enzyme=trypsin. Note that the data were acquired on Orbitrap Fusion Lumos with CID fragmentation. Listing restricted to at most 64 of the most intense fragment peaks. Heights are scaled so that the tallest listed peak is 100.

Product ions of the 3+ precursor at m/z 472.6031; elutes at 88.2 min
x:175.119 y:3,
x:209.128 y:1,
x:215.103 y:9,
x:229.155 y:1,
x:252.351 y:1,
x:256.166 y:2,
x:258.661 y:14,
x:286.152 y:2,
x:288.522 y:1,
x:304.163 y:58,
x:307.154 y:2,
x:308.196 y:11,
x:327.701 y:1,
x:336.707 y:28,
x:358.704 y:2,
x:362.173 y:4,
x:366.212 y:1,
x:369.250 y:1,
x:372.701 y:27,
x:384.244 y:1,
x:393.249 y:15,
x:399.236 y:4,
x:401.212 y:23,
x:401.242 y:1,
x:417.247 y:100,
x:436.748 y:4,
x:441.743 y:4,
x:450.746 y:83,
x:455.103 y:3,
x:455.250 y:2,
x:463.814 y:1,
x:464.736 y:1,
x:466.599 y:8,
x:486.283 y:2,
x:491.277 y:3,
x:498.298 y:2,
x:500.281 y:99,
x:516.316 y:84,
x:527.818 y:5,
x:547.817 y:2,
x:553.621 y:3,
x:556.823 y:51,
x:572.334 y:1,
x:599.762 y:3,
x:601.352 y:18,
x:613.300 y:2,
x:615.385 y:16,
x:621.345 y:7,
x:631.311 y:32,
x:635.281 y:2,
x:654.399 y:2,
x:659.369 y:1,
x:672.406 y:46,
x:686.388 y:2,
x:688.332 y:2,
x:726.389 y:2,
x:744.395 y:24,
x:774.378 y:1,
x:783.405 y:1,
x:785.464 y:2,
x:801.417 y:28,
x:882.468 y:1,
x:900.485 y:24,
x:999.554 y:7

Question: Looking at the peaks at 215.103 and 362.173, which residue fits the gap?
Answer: The residue mass of phenylalanine (F) is 147.068, which matches the gap of 147.070.

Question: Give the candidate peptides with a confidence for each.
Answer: VDFPTAIGVVLER
Confidence: near certain, 99%

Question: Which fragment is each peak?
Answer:
  175.12 y1
  304.16 y2
  417.25 y3
  209.13 y3++
  516.32 y4
  258.66 y4++
  615.39 y5
  308.20 y5++
  672.41 y6
  336.71 y6++
  393.25 y7++
  527.82 y10++
  601.35 y11++
  215.10 b2
  362.17 b3
  631.31 b6
  744.40 b7
  801.42 b8
  900.49 b9
  999.55 b10
  286.15 y2-H2O
  399.24 y3-H2O
  654.40 y6-H2O
  327.70 y6-H2O++
  384.24 y7-H2O++
  613.30 b6-H2O
  726.39 b7-H2O
  783.41 b8-H2O
  882.47 b9-H2O
  466.60 precursor-H2O+++
  256.17 int(GVV)
  369.25 int(IGVV)